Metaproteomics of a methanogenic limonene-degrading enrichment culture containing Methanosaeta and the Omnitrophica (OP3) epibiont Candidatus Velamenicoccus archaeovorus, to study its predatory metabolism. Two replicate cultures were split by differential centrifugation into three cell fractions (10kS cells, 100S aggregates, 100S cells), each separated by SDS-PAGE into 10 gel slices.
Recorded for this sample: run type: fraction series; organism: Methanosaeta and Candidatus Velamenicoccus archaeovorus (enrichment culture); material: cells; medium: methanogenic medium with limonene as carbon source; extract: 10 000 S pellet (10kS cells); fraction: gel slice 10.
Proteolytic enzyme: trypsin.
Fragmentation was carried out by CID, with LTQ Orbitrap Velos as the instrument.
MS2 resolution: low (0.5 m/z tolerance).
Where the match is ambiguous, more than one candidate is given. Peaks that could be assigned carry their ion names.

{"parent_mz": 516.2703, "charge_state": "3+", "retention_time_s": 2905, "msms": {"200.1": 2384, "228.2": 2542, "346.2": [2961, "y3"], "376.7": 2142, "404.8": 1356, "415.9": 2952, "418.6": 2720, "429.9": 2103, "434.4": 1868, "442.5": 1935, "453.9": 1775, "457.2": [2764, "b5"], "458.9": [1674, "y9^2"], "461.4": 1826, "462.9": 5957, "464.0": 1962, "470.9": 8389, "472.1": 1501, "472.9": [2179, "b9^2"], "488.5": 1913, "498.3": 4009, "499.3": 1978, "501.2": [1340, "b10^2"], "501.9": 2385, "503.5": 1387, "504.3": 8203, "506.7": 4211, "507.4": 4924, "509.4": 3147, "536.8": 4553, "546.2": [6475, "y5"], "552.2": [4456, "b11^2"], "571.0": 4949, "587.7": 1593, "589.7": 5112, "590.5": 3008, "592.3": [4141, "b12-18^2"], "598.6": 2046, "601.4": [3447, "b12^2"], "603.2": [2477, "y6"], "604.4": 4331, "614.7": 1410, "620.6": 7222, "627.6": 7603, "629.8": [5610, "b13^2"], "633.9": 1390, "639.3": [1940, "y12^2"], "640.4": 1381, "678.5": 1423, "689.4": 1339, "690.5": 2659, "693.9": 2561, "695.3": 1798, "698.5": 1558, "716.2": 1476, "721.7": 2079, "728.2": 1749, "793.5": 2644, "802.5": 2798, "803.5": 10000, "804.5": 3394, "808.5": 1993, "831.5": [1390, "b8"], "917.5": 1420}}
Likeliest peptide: AAQSVC(+71.04)SILGTVGNR
Confidence in the match: highly likely, 90%
PTMs: propionamide on C6
Formula: C63H111N21O22S
Theoretical neutral mass: 1545.7933 Da
Mass error: -2.7 ppm
Intensity explained: 21%
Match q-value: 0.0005
Order taken from the database: A1-Q3, S4-V5, S7-I8, N14-R15